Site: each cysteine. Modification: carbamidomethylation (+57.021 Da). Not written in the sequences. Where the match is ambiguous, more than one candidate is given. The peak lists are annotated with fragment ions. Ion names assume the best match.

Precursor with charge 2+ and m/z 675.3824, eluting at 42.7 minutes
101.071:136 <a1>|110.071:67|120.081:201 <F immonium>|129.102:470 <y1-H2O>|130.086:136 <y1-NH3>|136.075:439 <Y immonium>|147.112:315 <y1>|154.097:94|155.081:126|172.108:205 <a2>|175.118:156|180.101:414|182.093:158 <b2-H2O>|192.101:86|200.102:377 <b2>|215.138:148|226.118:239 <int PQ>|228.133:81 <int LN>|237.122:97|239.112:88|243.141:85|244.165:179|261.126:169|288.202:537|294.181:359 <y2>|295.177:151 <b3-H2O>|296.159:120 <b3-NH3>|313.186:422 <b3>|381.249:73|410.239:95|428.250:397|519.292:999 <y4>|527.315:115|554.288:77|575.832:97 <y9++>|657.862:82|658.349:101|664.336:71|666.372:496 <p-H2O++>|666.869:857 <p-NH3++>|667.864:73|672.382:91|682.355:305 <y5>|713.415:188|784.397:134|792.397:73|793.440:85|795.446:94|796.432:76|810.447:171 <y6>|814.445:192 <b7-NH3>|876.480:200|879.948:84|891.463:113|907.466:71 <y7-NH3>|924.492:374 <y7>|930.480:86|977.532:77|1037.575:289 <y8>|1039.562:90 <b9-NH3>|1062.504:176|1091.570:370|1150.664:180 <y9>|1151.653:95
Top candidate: QALLNKYPQFK (99%)
Mods: none
Formula: C64H100N16O16
Monoisotopic mass: 1348.7503 Da
Error: -0.1 ppm
Share of listed intensity explained: 60%
Source protein: Epoxide hydrolase (EH1, B3U0E6)
Organism: Nasonia vitripennis
Precursor neutral mass: 1348.750 Da
Likely interfering peptide: IM(+15.99)NTYSVVPSPK [z=2] - y2 244.17, b2 261.13, y4 428.25, y5 527.32, y7 713.42, y8 876.48, y9 977.53, y10 1091.57

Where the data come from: Derived from Nasonia vitripennis. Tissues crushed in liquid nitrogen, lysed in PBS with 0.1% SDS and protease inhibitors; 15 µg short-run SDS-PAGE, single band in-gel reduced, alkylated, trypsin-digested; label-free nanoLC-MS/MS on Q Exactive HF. Proteolysis: trypsin. Recorded on Q Exactive HF.